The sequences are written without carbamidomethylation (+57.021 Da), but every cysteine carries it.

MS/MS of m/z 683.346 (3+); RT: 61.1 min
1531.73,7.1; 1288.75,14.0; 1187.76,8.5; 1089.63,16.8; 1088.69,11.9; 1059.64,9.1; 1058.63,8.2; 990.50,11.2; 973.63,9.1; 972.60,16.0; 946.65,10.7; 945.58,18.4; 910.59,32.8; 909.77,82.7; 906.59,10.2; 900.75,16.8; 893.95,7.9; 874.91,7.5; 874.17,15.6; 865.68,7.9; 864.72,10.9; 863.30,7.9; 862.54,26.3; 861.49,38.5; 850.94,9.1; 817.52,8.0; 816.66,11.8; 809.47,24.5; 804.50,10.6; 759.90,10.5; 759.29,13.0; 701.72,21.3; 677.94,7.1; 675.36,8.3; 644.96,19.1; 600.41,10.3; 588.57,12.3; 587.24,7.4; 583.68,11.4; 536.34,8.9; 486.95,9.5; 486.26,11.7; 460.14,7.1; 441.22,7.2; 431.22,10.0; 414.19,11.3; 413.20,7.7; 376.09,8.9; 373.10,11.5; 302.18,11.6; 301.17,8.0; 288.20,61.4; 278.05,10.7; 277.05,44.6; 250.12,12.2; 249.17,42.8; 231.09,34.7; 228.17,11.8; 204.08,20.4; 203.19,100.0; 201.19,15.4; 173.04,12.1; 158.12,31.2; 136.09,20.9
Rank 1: MVAETDLTEIEVEKGDLR [confident, 99%]
Molecular formula: C86H146N22O33S
Calculated mass: 2047.0143 Da
Share of listed intensity explained: 55%
Cleavages seen: 12 of 17
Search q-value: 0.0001
From protein: Biotin carboxyl carrier protein of acetyl-CoA carboxylase (accB, A0AAX3WHY1)
Location: 18-35
Protein's organism: Methylorubrum extorquens
Neutral mass: 2047.016 Da
Residues the ladder does not order: M1-V2, V12-K14, G15-D16, L17-R18
Fragment annotation:
158.12 → y1-NH3
203.19 → a2
231.09 → b2
288.20 → y2
302.18 → b3
413.20 → b4-H2O
431.22 → b4
460.14 → y4
486.95 → b9-H2O++
644.96 → y11++
701.72 → y12++
759.29 → y13++
809.47 → y14++
816.66 → y7
817.52 → y7 isotope
861.49 → b8
862.54 → b8 isotope
874.17 → y15++
900.75 → y16-H2O++
909.77 → y16++
945.58 → y8
946.65 → y8 isotope
990.50 → b9
1058.63 → y9
1187.76 → y10
1288.75 → y11

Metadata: Species: Methylorubrum extorquens PA1. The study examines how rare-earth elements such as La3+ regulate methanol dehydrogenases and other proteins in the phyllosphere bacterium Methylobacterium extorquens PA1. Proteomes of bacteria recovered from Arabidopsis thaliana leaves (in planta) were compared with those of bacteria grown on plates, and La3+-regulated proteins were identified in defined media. Digestion was done with trypsin. Acquisition: HCD on Orbitrap Fusion. Low-resolution MS/MS; allow 0.5 m/z on fragment masses.